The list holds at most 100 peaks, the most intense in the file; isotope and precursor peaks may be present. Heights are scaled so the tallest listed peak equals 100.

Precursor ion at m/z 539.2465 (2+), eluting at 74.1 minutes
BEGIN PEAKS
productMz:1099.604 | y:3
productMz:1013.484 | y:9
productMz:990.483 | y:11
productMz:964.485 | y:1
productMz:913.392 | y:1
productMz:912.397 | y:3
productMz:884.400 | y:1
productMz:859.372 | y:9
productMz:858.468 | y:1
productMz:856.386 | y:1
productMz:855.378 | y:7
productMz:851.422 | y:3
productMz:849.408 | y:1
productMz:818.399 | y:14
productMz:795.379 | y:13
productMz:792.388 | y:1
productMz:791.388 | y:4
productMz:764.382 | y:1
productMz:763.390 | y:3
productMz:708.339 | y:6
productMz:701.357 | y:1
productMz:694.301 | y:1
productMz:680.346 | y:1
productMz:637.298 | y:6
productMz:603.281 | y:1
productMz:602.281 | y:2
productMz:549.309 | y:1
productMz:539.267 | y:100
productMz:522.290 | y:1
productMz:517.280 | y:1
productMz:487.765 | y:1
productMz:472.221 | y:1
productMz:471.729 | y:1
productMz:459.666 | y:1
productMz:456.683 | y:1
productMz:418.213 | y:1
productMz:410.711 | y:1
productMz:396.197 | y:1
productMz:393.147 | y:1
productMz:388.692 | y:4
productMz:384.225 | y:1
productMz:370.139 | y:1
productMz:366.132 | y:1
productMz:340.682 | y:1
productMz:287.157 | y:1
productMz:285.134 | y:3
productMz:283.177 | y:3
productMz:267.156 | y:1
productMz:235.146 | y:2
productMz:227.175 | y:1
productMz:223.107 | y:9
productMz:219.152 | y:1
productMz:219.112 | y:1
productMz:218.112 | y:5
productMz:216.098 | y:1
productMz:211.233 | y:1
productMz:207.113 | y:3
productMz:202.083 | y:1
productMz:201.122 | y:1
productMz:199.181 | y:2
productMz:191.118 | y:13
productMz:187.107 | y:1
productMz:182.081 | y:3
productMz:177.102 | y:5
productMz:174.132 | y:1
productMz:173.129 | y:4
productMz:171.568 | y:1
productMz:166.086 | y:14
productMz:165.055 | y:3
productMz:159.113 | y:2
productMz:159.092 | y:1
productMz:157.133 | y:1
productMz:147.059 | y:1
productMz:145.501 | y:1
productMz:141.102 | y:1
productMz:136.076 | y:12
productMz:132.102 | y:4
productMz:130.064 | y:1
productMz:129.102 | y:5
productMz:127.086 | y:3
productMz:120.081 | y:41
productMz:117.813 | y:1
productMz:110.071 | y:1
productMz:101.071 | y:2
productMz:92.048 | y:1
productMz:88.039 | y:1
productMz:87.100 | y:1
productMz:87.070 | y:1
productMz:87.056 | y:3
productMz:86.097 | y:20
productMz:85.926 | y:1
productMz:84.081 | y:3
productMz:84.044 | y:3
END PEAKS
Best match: AFFRDAM[Oxidation]GF (secure)
Modified residues: oxidation on M7; Calculated mass: 1076.4750 Da; Intensity explained: 32%; Bonds covered: 6 of 8; Neutral mass: 1076.478 Da; Order not fixed by the main ion series: A1-F2, F3-R4
Peaks accounted for: 166.086 y1, 223.107 y2, 370.139 y3, 859.372 y7, 219.112 b2, 522.290 b4, 637.298 b5, 708.339 b6, 855.378 b7, 912.397 b8, 694.301 y6-H2O, 795.379 y7-CH4SO, 191.118 a2, 680.346 a6, 884.400 a8, 88.039 imm(D), 120.081 imm(F), 856.386 b7+i

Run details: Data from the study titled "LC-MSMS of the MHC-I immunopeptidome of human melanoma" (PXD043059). In terms of species, the sample is from Homo sapiens. Sample details: extract: MHC class I immunoprecipitated peptides. No protease step here; the peptides were measured undigested. Mass spectrometer used: orbitrap.